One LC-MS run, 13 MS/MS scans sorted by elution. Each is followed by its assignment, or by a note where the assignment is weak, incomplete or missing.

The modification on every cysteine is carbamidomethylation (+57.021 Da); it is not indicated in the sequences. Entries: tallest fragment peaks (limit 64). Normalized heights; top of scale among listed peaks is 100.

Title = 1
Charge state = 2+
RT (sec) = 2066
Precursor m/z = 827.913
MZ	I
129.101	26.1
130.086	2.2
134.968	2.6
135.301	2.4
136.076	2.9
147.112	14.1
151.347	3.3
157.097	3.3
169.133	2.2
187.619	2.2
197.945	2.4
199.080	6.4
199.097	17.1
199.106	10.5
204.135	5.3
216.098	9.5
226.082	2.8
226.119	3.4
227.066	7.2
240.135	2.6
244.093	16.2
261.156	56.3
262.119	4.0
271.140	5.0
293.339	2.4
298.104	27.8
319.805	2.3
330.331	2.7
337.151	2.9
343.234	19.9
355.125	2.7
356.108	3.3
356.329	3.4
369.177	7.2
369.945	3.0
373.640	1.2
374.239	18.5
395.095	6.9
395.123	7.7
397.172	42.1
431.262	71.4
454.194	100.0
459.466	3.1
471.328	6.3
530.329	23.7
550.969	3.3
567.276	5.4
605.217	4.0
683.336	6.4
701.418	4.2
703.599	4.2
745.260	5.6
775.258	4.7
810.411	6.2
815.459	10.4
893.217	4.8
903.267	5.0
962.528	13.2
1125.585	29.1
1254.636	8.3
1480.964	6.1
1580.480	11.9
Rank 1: GVNEEYFNTEKPVK via the M+1 peak
Confidence: 0.99
Fragment ions: 129.101 -> a(2) | 130.086 -> y(1)-17 | 136.076 -> Imm-Y | 147.112 -> y(1) | 157.097 -> b(2) | 271.140 -> b(3) | 343.234 -> y(3) | 471.328 -> y(4) | 683.336 -> y(11)-18^2 | 701.418 -> y(6) | 815.459 -> y(7) | 962.528 -> y(8) | 1125.585 -> y(9) | 1254.636 -> y(10)

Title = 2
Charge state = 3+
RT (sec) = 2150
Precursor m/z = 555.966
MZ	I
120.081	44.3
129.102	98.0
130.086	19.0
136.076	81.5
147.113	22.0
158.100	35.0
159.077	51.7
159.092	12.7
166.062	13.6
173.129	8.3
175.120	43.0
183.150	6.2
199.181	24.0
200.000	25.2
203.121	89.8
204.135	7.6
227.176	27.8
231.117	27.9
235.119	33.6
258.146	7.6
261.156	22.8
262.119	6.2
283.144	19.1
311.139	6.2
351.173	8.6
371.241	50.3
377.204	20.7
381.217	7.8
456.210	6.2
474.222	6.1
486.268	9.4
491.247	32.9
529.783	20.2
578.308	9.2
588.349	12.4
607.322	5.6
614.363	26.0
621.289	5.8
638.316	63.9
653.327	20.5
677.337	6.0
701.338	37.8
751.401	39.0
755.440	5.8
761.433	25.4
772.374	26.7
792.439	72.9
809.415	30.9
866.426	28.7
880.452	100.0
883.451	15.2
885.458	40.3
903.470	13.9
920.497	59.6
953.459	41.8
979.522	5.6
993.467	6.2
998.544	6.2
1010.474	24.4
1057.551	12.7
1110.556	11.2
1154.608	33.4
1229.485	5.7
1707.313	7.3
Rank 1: KYFAPHQGFTQALR via the M+2 peak
Confidence: 0.99
Fragment ions: 120.081 -> Imm-F | 136.076 -> Imm-Y | 175.120 -> y(1) | 588.349 -> y(5) | 607.322 -> b(5) | 653.327 -> b(11)^2 | 792.439 -> y(7) | 903.470 -> y(8)-17 | 920.497 -> y(8) | 1057.551 -> y(9) | 1154.608 -> y(10)

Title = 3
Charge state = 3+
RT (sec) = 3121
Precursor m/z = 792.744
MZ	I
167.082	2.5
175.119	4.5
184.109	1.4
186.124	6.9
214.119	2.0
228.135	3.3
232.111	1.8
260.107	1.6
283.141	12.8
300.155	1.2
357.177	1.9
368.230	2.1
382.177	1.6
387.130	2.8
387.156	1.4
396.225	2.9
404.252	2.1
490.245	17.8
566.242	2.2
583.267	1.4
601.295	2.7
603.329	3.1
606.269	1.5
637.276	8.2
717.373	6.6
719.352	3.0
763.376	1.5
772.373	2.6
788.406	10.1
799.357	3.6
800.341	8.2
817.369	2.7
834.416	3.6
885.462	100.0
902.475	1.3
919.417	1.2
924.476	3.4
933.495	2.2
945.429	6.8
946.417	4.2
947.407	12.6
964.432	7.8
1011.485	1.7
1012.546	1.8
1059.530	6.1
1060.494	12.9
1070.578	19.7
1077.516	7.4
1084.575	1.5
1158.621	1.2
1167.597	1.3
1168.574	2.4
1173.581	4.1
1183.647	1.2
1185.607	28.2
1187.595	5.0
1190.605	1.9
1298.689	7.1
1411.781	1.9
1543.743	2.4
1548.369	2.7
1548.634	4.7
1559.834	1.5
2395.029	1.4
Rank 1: QMVSHAYFLIN(deam)GKPANIPSMR via the M+1 peak
Confidence: 0.90
Fragment ions: 175.119 -> y(1) | 186.124 -> internal-GK | 228.135 -> internal-NI | 232.111 -> a(2) | 260.107 -> b(2) | 283.141 -> internal-PAN | 382.177 -> internal-AYF | 396.225 -> internal-PANI | 490.245 -> y(4) | 566.242 -> b(5)-17 | 583.267 -> b(5) | 603.329 -> y(5) | 637.276 -> b(6)-17 | 717.373 -> y(6) | 788.406 -> y(7) | 799.357 -> b(7)-18 | 800.341 -> b(7)-17 | 817.369 -> b(7) | 885.462 -> y(8) | 946.417 -> b(8)-18 | 947.407 -> b(8)-17 | 964.432 -> b(8) | 1060.494 -> b(9)-17 | 1070.578 -> y(10) | 1077.516 -> b(9) | 1167.597 -> y(11)-18 | 1168.574 -> y(11)-17 | 1173.581 -> b(10)-17 | 1185.607 -> y(11) | 1190.605 -> b(10) | 1298.689 -> y(12) | 1411.781 -> y(13)

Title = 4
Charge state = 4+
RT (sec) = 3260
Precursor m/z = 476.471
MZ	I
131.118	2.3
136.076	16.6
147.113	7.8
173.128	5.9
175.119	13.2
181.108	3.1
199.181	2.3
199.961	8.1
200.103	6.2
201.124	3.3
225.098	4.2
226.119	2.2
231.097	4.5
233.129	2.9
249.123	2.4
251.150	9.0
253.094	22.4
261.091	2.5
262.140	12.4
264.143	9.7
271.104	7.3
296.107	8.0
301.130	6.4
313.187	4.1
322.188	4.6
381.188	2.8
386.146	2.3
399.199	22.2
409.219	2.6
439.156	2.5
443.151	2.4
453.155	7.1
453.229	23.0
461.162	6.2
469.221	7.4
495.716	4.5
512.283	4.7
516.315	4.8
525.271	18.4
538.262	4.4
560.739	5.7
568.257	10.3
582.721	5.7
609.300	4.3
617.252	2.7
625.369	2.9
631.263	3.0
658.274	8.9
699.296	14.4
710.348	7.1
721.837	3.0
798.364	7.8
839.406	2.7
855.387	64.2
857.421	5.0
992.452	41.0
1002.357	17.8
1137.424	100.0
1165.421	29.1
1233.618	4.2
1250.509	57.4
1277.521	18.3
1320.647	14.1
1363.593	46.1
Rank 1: METVYENPYILIHDK and a calcium ion in place of two protons (+37.947 Da), position not fixed by the fragments
Confidence: 0.90
Fragment ions: 136.076 -> Imm-Y | 147.113 -> y(1) | 200.103 -> y(3)^2 | 261.091 -> b(2) | 262.140 -> y(2) | 313.187 -> y(5)^2 | 381.188 -> y(3)-18 | 399.199 -> y(3) | 512.283 -> y(4) | 625.369 -> y(5) | 721.837 -> y(11)^2 | 1002.357 -> b(8) | 1137.424 -> a(9) | 1165.421 -> b(9)

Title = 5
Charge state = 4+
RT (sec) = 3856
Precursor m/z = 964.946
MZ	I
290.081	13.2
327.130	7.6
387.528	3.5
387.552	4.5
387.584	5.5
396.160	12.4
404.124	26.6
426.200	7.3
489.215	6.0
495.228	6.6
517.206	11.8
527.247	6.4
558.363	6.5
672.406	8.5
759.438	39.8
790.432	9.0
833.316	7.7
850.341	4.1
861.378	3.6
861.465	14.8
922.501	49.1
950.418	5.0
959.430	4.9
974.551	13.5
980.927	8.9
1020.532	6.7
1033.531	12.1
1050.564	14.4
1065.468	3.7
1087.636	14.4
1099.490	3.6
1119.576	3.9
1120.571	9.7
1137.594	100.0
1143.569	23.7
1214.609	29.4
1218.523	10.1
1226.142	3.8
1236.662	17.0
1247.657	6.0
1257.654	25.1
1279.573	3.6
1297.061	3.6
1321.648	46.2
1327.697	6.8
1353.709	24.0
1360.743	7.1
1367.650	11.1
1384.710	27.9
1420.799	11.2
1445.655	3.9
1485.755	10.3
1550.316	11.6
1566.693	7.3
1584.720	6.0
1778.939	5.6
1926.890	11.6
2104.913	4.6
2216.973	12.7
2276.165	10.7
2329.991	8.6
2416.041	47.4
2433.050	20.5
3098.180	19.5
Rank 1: CENLGFEPLYEGHR(cit)EEPASMSWVSQYSNANLIK
Confidence: 0.25
Lower-ranked matches: CENLGFEPLYEGHREEPASMSWVSQYSNANLIK via the M+1 peak, probability 0.10
The 1 Da shift has two readings: isotope or deamidation.
Fragment ions, assuming the first: 290.081 -> b(2) | 404.124 -> b(3) | 489.215 -> a(4) | 517.206 -> b(4) | 558.363 -> y(5) | 672.406 -> y(6) | 759.438 -> y(7) | 833.316 -> b(7)-17 | 850.341 -> b(7) | 922.501 -> y(8) | 1033.531 -> y(9)-17 | 1050.564 -> y(9) | 1065.468 -> b(18)^2 | 1119.576 -> y(10)-18 | 1120.571 -> y(10)-17 | 1137.594 -> y(10) | 1236.662 -> y(11) | 2216.973 -> b(19) | 2329.991 -> b(20)-18

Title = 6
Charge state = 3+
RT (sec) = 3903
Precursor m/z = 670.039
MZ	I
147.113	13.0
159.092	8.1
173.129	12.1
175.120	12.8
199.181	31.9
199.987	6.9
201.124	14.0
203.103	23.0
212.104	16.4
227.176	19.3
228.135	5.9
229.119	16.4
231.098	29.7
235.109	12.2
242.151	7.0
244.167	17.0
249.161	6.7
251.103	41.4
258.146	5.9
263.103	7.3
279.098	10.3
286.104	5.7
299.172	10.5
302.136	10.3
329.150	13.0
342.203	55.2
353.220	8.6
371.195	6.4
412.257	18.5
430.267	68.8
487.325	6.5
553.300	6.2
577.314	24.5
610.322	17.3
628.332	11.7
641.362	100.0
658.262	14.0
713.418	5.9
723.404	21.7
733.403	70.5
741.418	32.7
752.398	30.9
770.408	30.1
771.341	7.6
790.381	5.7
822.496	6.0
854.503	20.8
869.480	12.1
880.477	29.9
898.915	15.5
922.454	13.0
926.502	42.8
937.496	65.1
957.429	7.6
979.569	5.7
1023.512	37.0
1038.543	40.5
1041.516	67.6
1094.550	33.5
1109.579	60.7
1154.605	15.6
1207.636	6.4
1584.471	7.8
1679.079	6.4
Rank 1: K(ac)AGIESIIIDGVEPNPSVK
Confidence: 0.90
Fragment ions: 147.113 -> y(1) | 173.129 -> internal-SI-28 | 199.181 -> internal-II-28 | 201.124 -> internal-SI | 212.104 -> internal-PN | 227.176 -> internal-II | 229.119 -> internal-ID | 242.151 -> b(2) | 299.172 -> b(3) | 342.203 -> internal-IID | 371.195 -> internal-AGIE | 412.257 -> b(4) | 430.267 -> y(4) | 610.322 -> b(6)-18 | 628.332 -> b(6) | 641.362 -> y(6) | 713.418 -> a(7) | 723.404 -> b(7)-18 | 741.418 -> b(7) | 752.398 -> y(7)-18 | 770.408 -> y(7) | 854.503 -> b(8) | 869.480 -> y(8) | 926.502 -> y(9) | 1023.512 -> y(10)-18 | 1041.516 -> y(10) | 1154.605 -> y(11)

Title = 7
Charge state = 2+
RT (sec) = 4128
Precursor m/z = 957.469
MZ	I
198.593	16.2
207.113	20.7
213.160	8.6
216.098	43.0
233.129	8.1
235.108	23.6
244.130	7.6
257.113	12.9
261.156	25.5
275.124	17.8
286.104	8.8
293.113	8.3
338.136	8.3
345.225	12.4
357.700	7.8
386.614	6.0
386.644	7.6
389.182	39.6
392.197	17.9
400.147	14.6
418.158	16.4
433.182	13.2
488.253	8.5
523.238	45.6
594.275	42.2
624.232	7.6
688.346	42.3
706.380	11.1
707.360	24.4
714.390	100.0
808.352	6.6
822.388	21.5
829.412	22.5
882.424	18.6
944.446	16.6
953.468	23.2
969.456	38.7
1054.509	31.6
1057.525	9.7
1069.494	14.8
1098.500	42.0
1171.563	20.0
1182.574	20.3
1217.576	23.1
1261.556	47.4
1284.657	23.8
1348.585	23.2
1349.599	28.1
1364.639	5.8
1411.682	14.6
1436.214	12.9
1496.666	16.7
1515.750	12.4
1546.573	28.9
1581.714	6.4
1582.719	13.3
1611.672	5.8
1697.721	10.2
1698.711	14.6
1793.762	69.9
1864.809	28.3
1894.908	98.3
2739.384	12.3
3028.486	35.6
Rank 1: QPEFTQIDVEMSFVSR via the M+1 peak
Confidence: 0.55
Fragment ions: 338.136 -> b(3)-17 | 1069.494 -> y(9) | 1182.574 -> y(10) | 1411.682 -> y(12)

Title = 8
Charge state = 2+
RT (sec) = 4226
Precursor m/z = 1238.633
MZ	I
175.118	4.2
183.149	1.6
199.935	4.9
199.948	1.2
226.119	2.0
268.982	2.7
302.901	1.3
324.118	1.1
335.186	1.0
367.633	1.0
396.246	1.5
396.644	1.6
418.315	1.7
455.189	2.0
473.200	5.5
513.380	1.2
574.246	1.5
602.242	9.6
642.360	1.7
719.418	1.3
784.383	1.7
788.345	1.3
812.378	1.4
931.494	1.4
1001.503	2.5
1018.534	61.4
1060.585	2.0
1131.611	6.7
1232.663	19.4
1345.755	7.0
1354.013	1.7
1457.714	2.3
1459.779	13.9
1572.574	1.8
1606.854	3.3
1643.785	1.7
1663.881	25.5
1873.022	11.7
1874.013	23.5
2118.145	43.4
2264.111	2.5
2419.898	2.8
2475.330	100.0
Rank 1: NDKDEPIGFNITIPNYNEILR via the M+1 peak
Confidence: 0.99
Fragment ions: 175.118 -> y(1) | 455.189 -> b(4)-18 | 473.200 -> b(4) | 574.246 -> a(5) | 602.242 -> b(5) | 642.360 -> internal-PIGFNI | 784.383 -> a(7) | 812.378 -> b(7) | 1001.503 -> y(8)-17 | 1018.534 -> y(8) | 1131.611 -> y(9) | 1232.663 -> y(10) | 1345.755 -> y(11) | 1457.714 -> b(13) | 1459.779 -> y(12) | 1606.854 -> y(13) | 1663.881 -> y(14) | 1874.013 -> y(16)

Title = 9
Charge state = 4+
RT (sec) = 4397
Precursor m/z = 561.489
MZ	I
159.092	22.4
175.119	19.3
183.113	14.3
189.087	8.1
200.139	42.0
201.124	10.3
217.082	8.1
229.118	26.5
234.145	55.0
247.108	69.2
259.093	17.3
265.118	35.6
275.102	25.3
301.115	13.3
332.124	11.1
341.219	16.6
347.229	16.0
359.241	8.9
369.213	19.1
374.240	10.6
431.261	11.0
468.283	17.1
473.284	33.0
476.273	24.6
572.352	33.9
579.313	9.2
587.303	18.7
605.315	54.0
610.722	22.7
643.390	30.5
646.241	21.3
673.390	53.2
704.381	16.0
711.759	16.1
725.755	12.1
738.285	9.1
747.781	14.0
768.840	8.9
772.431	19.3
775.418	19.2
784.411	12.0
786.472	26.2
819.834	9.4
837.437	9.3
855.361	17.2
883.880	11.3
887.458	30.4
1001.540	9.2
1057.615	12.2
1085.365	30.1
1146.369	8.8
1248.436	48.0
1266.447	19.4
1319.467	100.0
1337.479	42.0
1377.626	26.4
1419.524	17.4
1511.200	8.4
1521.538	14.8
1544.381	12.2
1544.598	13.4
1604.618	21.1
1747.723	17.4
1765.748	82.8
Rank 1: EYGGAGGDNLMYAMAVEELSK and a calcium ion in place of two protons (+37.947 Da), position not fixed by the fragments
Confidence: 0.40
Fragment ions: 183.113 -> internal-LS-18 | 201.124 -> internal-LS | 229.118 -> internal-VE | 234.145 -> y(2) | 259.093 -> internal-EE | 265.118 -> a(2) | 275.102 -> b(2)-18 | 332.124 -> b(3)-18 | 347.229 -> y(3) | 476.273 -> y(4) | 587.303 -> y(5)-18 | 605.315 -> y(5) | 704.381 -> y(6) | 775.418 -> y(7) | 1085.365 -> b(11)-18 | 1248.436 -> b(12)-18 | 1266.447 -> b(12) | 1319.467 -> b(13)-18 | 1337.479 -> b(13) | 1521.538 -> b(15)-18 | 1747.723 -> y(16)-18 | 1765.748 -> y(16)

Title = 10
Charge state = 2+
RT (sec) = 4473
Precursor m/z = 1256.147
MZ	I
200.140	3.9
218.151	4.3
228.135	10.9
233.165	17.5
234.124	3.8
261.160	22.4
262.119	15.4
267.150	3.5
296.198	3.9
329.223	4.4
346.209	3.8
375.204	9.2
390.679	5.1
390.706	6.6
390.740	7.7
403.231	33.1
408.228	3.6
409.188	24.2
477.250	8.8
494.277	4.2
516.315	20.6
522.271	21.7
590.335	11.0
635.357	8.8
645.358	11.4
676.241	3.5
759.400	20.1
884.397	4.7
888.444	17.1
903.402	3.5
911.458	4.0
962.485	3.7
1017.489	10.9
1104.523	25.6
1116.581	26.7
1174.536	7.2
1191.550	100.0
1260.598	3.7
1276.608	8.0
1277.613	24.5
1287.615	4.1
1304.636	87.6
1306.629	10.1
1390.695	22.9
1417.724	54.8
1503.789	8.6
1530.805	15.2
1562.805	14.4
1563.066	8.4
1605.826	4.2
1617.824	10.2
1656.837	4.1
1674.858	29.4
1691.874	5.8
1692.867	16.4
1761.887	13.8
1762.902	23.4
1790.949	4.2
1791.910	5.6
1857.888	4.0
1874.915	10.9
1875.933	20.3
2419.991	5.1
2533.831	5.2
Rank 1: IFFNLNSGSLIISSEENELGQAK via the M+1 peak
Confidence: 0.99
Fragment ions: 200.140 -> y(2)-18 | 218.151 -> y(2) | 228.135 -> internal-NL | 233.165 -> a(2) | 234.124 -> internal-FN-28 | 261.160 -> b(2) | 262.119 -> internal-FN | 346.209 -> y(3) | 375.204 -> internal-FNL | 403.231 -> y(4) | 408.228 -> b(3) | 409.188 -> internal-FFN | 494.277 -> a(4) | 516.315 -> y(5) | 522.271 -> b(4) | 635.357 -> b(5) | 645.358 -> y(6) | 759.400 -> y(7) | 888.444 -> y(8) | 1017.489 -> y(9) | 1104.523 -> y(10) | 1174.536 -> y(11)-17 | 1191.550 -> y(11) | 1287.615 -> y(12)-17 | 1304.636 -> y(12) | 1417.724 -> y(13) | 1530.805 -> y(14) | 1605.826 -> b(15)-17 | 1617.824 -> y(15) | 1656.837 -> y(16)-18 | 1674.858 -> y(16) | 1761.887 -> y(17) | 1762.902 -> y(17) 13C | 1875.933 -> y(18)

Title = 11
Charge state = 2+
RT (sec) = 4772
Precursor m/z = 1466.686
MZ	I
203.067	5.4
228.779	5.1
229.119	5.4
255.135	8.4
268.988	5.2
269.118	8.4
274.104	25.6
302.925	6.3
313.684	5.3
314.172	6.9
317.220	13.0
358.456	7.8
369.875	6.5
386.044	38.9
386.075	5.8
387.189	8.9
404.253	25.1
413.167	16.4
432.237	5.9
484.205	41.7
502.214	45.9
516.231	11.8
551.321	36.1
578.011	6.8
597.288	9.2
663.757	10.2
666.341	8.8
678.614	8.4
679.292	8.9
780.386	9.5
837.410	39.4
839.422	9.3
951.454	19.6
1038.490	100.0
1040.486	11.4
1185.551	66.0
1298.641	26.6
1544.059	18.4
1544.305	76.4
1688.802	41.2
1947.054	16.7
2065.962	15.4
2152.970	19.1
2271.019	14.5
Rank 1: EVSDAIYSSQYFQNLFSNGNDFSGLK via the M+2 peak
Confidence: 0.98
Fragment ions: 203.067 -> internal-SD | 229.119 -> b(2) | 274.104 -> internal-SDA | 317.220 -> y(3) | 387.189 -> internal-SDAI | 404.253 -> y(4) | 413.167 -> b(4)-18 | 484.205 -> b(5)-18 | 502.214 -> b(5) | 551.321 -> y(5) | 597.288 -> b(6)-18 | 666.341 -> y(6) | 780.386 -> y(7) | 837.410 -> y(8) | 951.454 -> y(9) | 1038.490 -> y(10) | 1185.551 -> y(11) | 1298.641 -> y(12) | 2065.962 -> y(18) | 2152.970 -> y(19)

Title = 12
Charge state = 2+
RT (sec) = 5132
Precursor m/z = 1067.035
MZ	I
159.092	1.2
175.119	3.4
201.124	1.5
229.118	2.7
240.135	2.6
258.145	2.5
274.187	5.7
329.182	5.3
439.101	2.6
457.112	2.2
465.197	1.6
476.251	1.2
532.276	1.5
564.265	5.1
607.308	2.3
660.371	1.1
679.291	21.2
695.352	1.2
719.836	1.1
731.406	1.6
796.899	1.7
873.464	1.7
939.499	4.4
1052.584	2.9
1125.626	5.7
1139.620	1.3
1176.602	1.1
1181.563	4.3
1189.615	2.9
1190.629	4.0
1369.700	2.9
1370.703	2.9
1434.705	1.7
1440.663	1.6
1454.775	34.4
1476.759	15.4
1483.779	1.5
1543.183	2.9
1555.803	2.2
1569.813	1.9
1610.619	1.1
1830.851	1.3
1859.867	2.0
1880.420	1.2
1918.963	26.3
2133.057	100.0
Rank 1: VDLVDDPELIELVEEEVR + a sodium ion in place of a proton (+21.982 Da) (site open)
Confidence: 0.40
Fragment ions: 175.119 -> y(1) | 274.187 -> y(2) | 465.197 -> internal-DLVD(na) | 532.276 -> y(4) | 564.265 -> b(5) | 679.291 -> b(6) | 873.464 -> y(7) | 1454.775 -> y(12) | 1569.813 -> y(13) | 1859.867 -> b(16) | 1918.963 -> y(16) | 2133.057 -> precursor

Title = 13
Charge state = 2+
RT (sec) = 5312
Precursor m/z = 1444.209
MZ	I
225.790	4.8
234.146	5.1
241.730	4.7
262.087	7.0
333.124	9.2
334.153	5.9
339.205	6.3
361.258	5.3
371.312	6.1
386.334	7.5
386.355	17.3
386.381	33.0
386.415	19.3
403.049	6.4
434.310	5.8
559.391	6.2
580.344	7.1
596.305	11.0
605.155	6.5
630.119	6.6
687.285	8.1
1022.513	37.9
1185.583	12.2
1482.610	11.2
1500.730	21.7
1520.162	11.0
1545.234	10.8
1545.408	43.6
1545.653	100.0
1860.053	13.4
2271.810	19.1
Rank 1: M(ox)NASLPQLLQCIVSEYPDTIAQYSK via the M+2 peak
Confidence: 0.80
Fragment ions: 234.146 -> y(2) | 262.087 -> b(2) | 333.124 -> b(3) | 339.205 -> internal-LPQ | 580.344 -> internal-PQLLQ | 596.305 -> y(5) | 1022.513 -> y(9) | 1185.583 -> y(10) | 1500.730 -> y(13)

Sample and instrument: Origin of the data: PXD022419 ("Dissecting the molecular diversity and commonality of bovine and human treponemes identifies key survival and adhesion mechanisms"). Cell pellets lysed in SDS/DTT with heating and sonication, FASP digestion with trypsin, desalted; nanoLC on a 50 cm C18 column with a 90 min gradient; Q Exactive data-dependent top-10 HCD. Cleavage enzyme: trypsin. Tandem mass spectra were obtained on Q Exactive.